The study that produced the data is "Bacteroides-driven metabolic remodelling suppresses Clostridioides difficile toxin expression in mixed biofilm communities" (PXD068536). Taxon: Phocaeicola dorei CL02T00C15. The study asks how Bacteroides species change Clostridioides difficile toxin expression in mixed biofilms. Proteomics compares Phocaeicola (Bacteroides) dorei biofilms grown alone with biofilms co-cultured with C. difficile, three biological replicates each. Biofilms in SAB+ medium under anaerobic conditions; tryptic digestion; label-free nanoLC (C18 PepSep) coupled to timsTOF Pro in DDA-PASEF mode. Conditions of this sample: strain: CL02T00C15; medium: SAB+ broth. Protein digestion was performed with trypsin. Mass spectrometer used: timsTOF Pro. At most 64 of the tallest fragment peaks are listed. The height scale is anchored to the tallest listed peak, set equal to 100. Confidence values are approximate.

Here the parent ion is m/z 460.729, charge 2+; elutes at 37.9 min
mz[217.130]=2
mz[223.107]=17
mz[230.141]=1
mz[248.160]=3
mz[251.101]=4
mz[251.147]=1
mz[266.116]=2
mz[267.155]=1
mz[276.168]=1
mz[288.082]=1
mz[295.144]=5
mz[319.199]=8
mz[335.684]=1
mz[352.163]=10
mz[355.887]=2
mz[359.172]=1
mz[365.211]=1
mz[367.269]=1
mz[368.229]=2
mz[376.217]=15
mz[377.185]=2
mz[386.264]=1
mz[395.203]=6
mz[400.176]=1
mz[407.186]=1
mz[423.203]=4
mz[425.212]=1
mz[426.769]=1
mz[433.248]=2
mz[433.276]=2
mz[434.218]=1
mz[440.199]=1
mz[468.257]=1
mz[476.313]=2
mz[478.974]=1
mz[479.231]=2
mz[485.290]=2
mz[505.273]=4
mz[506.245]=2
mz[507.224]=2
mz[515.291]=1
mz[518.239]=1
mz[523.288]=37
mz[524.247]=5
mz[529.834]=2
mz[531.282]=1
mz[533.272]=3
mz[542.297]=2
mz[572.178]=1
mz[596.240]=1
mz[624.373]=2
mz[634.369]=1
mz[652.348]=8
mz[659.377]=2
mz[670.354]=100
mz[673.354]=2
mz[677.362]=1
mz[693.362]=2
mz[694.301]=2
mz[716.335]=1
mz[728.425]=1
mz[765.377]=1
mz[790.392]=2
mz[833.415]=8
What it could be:
1) SYFFGATK | 99%
PTMs: none
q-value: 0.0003
Precursor neutral mass: 919.443 Da
Order taken from the database: T7-K8
Peak labels:
- 248.160: y2+
- 319.199: y3+
- 376.217: y4+
- 523.288: y5+
- 670.354: y6+
- 335.684: y6++
- 833.415: y7+
- 251.101: b2+
- 505.273: y5-H2O+
- 652.348: y6-H2O+
- 223.107: a2+
- 295.144: internal FF
- 352.163: internal FFG
- 423.203: internal FFGA